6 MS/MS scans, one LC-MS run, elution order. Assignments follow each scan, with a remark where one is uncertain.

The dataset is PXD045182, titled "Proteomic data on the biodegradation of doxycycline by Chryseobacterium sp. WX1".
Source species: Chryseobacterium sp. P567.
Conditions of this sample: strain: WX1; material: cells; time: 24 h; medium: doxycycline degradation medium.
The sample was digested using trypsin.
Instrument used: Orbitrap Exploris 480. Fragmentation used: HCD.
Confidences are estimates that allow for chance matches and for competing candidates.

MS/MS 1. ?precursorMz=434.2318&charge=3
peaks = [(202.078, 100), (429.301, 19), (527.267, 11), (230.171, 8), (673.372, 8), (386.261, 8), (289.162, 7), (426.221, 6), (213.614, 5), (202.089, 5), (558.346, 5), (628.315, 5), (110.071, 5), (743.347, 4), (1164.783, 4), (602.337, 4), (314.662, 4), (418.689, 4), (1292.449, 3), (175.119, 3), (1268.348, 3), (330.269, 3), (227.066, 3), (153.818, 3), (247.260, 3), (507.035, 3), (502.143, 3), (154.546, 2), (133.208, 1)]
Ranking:
1. AK[TMT6plex]EDTTHNR (confidence 99%)
Peak labels: 110.071: Imm-H; 175.119: y1; 213.614: y3^2+; 230.171: whole tag; 289.162: y2; 314.662: y5^2+; 426.221: y3; 429.301: b2; 527.267: y4; 558.346: b3; 602.337: internal-K[TMT6plex]ED; 628.315: y5; 673.372: b4; 743.347: y6

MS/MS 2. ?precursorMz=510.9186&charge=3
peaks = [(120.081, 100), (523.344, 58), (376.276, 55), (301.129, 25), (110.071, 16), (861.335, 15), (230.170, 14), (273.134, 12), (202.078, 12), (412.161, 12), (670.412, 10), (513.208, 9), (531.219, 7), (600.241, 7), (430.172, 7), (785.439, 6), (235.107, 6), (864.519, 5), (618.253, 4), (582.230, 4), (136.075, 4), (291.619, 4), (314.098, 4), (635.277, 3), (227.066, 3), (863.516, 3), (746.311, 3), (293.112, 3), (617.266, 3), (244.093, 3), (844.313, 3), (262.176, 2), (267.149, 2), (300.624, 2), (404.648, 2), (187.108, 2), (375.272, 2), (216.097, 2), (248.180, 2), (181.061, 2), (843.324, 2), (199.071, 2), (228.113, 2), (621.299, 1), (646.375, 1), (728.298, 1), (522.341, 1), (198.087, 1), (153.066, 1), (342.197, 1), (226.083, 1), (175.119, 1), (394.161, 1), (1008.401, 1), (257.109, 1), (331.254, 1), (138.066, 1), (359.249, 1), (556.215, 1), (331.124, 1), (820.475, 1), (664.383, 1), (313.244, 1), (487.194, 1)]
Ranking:
1. HYETSQDFFK[TMT6plex] (confidence 99%)
Peak labels: 110.071: Imm-H; 120.081: Imm-F; 136.075: Imm-Y; 198.087: internal-SQ-H2O; 216.097: internal-SQ; 230.170: whole tag; 244.093: internal-QD; 257.109: b4-H2O^2+; 262.176: y2^2+; 273.134: a2; 293.112: internal-YE; 300.624: b5-H2O^2+; 301.129: b2; 331.124: internal-SQD; 359.249: y1-NH3; 376.276: y1; 394.161: internal-YET; 412.161: b3-H2O; 430.172: b3; 513.208: b4-H2O; 523.344: y2; 531.219: b4; 600.241: b5-H2O; 618.253: b5; 670.412: y3; 728.298: b6-H2O; 746.311: b6; 785.439: y4; 843.324: b7-H2O; 844.313: b7-NH3; 861.335: b7; 1008.401: b8

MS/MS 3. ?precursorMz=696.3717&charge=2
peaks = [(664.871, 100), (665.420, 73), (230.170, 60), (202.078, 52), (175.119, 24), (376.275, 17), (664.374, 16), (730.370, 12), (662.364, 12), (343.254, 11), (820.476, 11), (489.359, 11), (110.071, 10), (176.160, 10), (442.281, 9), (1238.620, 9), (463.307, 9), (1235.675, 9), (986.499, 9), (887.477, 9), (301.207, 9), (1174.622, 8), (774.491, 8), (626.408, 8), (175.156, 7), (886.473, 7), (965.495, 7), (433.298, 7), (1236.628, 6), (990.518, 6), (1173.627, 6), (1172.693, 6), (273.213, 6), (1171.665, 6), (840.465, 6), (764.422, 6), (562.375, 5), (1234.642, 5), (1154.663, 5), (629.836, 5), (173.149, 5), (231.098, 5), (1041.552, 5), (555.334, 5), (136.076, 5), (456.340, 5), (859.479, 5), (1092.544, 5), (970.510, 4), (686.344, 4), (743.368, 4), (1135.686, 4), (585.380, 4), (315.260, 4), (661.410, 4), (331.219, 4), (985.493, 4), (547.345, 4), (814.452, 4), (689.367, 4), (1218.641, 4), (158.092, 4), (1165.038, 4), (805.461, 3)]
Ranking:
1. [TMT6plex]-AFVDTPEVER (confidence 50%)
Peak labels: 158.092: y1-NH3; 175.119: y1; 230.170: whole tag; 273.213: a1; 301.207: b1; 547.345: b3; 662.364: b4; 730.370: y6

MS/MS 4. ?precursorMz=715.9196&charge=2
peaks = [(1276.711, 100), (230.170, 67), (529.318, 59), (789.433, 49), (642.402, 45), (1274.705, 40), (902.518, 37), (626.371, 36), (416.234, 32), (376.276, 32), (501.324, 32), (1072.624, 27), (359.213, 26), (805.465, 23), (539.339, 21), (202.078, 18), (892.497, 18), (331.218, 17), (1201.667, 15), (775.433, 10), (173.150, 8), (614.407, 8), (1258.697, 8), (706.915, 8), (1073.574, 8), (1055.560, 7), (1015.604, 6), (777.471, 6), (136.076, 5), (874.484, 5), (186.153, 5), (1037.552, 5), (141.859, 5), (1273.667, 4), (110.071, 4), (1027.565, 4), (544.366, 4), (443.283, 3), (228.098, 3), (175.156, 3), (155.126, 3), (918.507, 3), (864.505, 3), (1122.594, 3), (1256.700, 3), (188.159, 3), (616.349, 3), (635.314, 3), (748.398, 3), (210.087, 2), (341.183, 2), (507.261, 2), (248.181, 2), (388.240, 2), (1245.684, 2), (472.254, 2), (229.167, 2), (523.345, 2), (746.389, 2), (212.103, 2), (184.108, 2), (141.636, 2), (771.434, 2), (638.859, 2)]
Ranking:
1. [TMT6plex]-EGIIYSYK[TMT6plex] (confidence 99%)
Peak labels: 136.076: Imm-Y; 230.170: whole tag; 331.218: a1; 359.213: b1; 376.276: y1; 388.240: a2; 416.234: b2; 501.324: a3; 529.318: b3; 539.339: y2; 614.407: a4; 626.371: y3; 642.402: b4; 706.915: p-H2O^2+; 777.471: a5; 789.433: y4; 805.465: b5; 864.505: a6; 874.484: b6-H2O; 892.497: b6; 902.518: y5; 1015.604: y6; 1027.565: a7; 1037.552: b7-H2O; 1055.560: b7; 1072.624: y7

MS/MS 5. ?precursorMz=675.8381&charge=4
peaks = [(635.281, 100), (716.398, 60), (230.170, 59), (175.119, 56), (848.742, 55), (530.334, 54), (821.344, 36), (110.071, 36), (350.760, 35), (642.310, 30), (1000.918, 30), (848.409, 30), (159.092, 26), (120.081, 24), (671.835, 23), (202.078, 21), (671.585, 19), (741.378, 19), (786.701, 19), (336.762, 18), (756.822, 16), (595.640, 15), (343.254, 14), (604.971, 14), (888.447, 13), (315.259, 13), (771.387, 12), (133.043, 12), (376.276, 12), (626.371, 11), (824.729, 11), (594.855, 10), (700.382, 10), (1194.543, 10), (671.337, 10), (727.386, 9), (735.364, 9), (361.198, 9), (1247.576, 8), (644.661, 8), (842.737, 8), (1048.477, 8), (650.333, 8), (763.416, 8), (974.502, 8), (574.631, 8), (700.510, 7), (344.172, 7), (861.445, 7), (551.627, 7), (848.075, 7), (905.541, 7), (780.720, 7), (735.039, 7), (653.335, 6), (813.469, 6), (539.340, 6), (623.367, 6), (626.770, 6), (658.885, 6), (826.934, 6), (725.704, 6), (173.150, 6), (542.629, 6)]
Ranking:
1. [TMT6plex]-IK[TMT6plex]PFDEGADAQC[Carbamidomethyl]FVGSHWR with a sodium ion in place of a proton (+21.982 Da) (unlocalised) (confidence 90%)
Peak labels: 110.071: Imm-H; 120.081: Imm-F; 133.043: Imm-C(cam); 159.092: Imm-W; 175.119: y1; 230.170: whole tag; 315.259: a1; 343.254: b1; 344.172: y2-NH3; 350.760: b2^2+; 361.198: y2; 530.334: b5^2+; 594.855: b6^2+; 623.367: b7^2+; 642.310: y5; 658.885: b8^2+; 671.337: p-H2O^4+; 671.585: p-NH3^4+; 671.835: p-NH3^4+ M+1; 700.510: b2; 727.386: b9^2+; 741.378: y6; 756.822: y13^2+; 780.720: b17^3+; 786.701: y18^3+; 821.344: y14^2+; 826.934: b11^2+; 888.447: y7; 1000.918: y17^2+; 1048.477: y8; 1247.576: y10

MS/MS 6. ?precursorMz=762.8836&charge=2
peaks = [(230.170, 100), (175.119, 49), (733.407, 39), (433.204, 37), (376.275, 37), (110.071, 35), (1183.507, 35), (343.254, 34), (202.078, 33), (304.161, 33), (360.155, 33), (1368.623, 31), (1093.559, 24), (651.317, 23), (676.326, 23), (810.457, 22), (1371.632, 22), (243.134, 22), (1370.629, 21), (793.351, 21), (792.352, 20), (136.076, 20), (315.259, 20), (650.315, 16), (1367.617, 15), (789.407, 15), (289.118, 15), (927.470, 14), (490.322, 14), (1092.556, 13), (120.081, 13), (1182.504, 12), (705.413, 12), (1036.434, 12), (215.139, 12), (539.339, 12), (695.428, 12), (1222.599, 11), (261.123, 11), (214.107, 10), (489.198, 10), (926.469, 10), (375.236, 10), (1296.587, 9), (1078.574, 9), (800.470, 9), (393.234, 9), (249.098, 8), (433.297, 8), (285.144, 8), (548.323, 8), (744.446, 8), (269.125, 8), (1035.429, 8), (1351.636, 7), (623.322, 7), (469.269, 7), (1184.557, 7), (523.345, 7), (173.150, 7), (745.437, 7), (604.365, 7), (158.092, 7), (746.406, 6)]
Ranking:
1. [TMT6plex]-LFGGEPFDEER (confidence 99%)
Peak labels: 120.081: Imm-F; 158.092: y1-NH3; 175.119: y1; 230.170: whole tag; 304.161: y2; 315.259: a1; 343.254: b1; 360.155: internal-PFD; 433.204: y3; 489.198: internal-EPFD; 490.322: b2; 604.365: b4; 705.413: a5; 733.407: b5; 792.352: y6; 1035.429: y9; 1092.556: b8; 1182.504: y10